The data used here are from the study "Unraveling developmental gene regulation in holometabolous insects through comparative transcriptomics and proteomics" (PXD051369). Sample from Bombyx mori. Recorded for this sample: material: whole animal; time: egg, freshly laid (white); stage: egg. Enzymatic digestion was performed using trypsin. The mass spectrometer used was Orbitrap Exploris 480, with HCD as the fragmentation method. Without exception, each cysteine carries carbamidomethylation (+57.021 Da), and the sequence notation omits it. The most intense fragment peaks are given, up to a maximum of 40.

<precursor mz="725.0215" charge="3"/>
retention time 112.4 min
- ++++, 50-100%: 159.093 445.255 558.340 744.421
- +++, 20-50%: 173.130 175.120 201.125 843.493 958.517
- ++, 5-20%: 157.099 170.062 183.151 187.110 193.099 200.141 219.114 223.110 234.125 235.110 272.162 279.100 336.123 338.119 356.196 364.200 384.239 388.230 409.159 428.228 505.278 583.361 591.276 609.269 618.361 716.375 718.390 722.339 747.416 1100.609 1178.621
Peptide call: no peptide assigned